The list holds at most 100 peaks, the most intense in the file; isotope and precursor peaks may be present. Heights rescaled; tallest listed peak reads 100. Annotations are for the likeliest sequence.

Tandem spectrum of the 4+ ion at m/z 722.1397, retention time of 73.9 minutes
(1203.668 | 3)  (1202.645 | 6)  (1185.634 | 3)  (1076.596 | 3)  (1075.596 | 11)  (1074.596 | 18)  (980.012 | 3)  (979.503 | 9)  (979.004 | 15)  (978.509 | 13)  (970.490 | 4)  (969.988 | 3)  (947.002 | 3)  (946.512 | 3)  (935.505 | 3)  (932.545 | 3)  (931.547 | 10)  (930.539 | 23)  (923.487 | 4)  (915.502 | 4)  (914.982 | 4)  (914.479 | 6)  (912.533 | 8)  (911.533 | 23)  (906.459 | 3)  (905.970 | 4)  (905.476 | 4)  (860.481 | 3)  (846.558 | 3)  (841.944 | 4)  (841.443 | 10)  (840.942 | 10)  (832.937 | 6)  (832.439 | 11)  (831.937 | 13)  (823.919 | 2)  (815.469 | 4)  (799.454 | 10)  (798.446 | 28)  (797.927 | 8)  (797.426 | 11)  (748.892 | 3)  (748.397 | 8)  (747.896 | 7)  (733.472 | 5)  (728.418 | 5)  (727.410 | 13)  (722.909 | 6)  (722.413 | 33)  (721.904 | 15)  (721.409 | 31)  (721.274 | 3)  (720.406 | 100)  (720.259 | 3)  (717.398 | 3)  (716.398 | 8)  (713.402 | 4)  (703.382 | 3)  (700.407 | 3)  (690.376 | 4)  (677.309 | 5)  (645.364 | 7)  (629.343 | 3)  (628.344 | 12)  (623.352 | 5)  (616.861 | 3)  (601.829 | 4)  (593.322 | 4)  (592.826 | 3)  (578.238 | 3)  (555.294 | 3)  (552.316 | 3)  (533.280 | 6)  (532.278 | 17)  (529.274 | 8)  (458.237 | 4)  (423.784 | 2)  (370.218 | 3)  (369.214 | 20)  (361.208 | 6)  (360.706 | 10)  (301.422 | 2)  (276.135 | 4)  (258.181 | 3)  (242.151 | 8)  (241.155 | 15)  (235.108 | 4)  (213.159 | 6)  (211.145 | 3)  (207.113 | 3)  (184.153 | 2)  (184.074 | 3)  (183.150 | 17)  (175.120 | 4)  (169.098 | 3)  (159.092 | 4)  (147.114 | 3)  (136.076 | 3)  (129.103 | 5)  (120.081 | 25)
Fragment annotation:
y1 175.120
y4 552.316
y5 623.352
y6 720.406
y6^2 360.706
y8 930.539
b7 733.472
b8 846.558
b8^2 423.784
b12^2 616.861
b13^2 690.376
b14^2 747.896
b15^2 797.426
b16^2 840.942
b17^2 914.479
b18^2 978.509
y6-NH3 703.382
b16-H2O^2 831.937
b17-H2O^2 905.476
b18-NH3^2 969.988
internal PA 169.098
internal PI-CO 183.150
internal SF-CO 207.113
internal PI 211.145
internal SF 235.108
internal FQ 276.135
Imm-F 120.081
Imm-Y 136.076
internal PI-CO isotope 184.153
y6^2 isotope 361.208
y6 isotope 721.409
b14^2 isotope 748.397
b14^2 2nd isotope 748.892
b15^2 isotope 797.927
b16-H2O^2 isotope 832.439
b16-H2O^2 2nd isotope 832.937
b16^2 isotope 841.443
b16^2 2nd isotope 841.944
b17-H2O^2 isotope 905.970
b17^2 isotope 914.982
y8 isotope 931.547
y8 2nd isotope 932.545
b18-NH3^2 isotope 970.490
b18^2 isotope 979.004
b18^2 2nd isotope 979.503
b18^2 3rd isotope 980.012
Top hit: KAHGILLLNSNAM[Oxidation]DVSFQPIPALTYR
Reliability: confident, 99%
Mods: oxidation on M13 | Molecular formula: C130H209N35O37S | Calculated monoisotopic mass: 2884.5269 Da | Intensity explained: 53% | Bonds covered: 13 of 25 | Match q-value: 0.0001 | Organism: Danio rerio | Neutral mass: 2884.530 Da | Order not fixed by the main ion series: K1-L7, N9-A12, P19-I20, L23-Y25

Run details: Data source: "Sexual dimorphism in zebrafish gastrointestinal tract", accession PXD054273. The sample was sourced from Danio rerio. Recorded for this sample: material: gastrointestinal tract. Protein cleavage by trypsin. The fragmentation method was HCD, and the measurements were made on Q Exactive HF.